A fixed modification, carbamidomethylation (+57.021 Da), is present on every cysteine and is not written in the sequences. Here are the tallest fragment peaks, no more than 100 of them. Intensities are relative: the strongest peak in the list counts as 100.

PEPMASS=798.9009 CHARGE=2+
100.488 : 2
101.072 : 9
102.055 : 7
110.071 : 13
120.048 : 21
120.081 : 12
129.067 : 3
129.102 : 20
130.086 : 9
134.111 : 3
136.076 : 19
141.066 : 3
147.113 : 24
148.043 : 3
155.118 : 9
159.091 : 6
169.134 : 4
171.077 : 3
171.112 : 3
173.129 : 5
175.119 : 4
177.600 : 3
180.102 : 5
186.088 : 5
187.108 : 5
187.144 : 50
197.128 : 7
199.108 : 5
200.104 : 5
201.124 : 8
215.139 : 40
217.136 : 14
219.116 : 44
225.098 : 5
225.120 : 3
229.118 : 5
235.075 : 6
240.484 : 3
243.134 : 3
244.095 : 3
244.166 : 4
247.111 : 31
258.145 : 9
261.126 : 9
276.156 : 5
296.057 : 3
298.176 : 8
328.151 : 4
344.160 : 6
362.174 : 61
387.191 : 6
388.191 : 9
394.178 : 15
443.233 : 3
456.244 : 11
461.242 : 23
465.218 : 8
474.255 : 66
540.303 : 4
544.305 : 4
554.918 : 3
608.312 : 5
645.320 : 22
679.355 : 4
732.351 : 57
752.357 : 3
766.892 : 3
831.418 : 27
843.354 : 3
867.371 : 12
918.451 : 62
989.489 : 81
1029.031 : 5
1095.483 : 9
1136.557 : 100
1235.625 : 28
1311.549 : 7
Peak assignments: y1 +K = 147.113; y2 +E = 276.156; y4 +PT = 474.255; y6 +GN = 645.320; y7 +S = 732.351; y8 +V = 831.418; y9 +S = 918.451; y10 +A = 989.489; y11 +F = 1136.557; y12 +V = 1235.625; b2 +TL = 215.139; b3 +M[+15.9949] = 362.174; b4 +V = 461.242; b5 +F = 608.312; y1-18 = 129.102; y1-17 = 130.086; y2-18 = 258.145; y4-18 = 456.244; b2-18 = 197.128; b3-64 = 298.176; b3-18 = 344.160; b4-18 = 443.233; a2 = 187.144; int. PT-28 = 171.112; int. SV = 187.108; int. PT = 199.108; int. M[+15.9949]V-28 = 219.116; int. M[+15.9949]V = 247.111; int. LM[+15.9949] = 261.126; int. PTE = 328.151; int. M[+15.9949]VF = 394.178; int. M[+15.9949]VFA = 465.218; imm. E = 102.055; imm. F = 120.081
Peptide candidates:
  TLM[+15.9949]VFASVSGNPTEK	firm
Modified residues: oxidation on M3
Chemical formula: C69H113N17O24S
Error: +0.5 ppm
Explained intensity: 77%
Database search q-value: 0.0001
From protein: LRP chaperone MESD (mesd, A1L243)
Observed mass: 1595.787 Da
Stretches of unproven order: T1-L2, G10-N11, P12-T13

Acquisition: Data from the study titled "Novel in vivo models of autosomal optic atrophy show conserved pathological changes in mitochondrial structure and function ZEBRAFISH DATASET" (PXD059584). The biological material was derived from Danio rerio. Sample details: material: larval heads. The protein sample was treated with trypsin for digestion. These spectra were measured on Q Exactive. The peak lists were processed by MaxQuant, which moves fragments of known charge to their 1+ m/z.